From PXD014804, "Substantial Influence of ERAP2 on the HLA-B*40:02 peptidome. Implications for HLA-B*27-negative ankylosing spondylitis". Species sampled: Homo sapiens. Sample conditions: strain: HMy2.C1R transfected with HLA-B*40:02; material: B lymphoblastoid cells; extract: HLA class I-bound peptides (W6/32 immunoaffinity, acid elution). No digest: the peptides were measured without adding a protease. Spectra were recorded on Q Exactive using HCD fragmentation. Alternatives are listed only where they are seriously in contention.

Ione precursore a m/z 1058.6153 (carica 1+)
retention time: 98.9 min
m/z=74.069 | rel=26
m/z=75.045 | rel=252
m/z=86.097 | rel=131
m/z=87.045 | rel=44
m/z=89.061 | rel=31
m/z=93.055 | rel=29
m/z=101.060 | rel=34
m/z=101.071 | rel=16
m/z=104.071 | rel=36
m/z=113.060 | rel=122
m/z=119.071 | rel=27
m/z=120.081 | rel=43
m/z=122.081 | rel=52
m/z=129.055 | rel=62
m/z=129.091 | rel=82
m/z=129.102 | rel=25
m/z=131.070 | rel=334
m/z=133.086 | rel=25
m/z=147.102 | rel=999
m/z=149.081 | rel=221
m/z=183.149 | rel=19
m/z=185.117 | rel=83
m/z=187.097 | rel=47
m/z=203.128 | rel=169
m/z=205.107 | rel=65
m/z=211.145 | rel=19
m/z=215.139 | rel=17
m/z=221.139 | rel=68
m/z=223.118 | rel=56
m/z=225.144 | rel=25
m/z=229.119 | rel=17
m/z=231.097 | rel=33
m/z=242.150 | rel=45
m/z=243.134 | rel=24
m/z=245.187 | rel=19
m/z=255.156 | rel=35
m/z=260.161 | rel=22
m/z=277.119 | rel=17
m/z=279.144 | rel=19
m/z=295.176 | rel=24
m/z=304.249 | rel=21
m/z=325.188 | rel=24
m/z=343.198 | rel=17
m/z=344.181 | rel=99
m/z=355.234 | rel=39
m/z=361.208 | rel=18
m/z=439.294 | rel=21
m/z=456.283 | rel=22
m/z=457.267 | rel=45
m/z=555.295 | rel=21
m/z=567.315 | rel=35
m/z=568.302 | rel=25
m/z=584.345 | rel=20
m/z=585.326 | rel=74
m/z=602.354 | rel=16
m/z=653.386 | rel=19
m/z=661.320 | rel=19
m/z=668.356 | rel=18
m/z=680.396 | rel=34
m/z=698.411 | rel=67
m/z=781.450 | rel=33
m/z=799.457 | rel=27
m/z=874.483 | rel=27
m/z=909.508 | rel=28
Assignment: TELLQLTQL (confidence 90%)
Molecular formula: C47H83N11O16
Calculated monoisotopic mass: 1057.6019 Da
Intensity explained: 19%
Cleavages seen: 6 of 8
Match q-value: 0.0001
Species: Homo sapiens
Observed mass: 1057.608 Da
Order not shown by the fragments: T1-E2, Q8-L9
Peak assignments: 86.097 imm(L/I); 344.181 b3; 585.326 b5; 698.411 b6; 457.267 b4; 242.150 y2-H2O; 567.315 b5-H2O; 680.396 b6-H2O; 781.450 b7-H2O; 231.097 b2; 909.508 b8-H2O; 799.457 b7; 568.302 b5-NH3; 456.283 y4-H2O; 260.161 y2; 584.345 y5-H2O; 361.208 y3; 343.198 y3-H2O; 602.354 y5; 101.071 imm(Q)